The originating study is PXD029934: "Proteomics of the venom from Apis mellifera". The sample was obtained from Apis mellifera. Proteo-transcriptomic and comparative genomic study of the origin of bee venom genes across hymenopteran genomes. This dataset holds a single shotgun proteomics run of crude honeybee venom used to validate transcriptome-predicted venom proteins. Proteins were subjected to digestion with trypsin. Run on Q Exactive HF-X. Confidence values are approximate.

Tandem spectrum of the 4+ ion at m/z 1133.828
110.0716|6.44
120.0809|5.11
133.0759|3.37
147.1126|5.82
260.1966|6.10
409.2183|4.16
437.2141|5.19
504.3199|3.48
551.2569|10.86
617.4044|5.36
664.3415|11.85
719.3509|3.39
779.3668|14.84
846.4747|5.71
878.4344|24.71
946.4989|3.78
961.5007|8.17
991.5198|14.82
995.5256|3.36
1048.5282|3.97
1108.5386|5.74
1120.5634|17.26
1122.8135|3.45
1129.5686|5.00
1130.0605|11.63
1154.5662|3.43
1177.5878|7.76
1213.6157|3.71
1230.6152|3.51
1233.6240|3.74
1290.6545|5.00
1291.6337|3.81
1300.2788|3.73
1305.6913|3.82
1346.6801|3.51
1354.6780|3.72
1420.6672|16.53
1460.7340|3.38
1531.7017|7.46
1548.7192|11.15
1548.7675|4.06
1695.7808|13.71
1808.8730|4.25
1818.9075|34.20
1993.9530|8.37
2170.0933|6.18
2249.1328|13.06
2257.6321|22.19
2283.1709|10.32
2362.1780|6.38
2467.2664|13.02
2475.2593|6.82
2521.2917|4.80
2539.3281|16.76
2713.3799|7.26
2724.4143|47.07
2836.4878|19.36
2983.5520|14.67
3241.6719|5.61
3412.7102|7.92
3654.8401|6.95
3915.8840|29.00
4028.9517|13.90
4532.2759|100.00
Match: unidentified
Precursor neutral mass: 4531.283 Da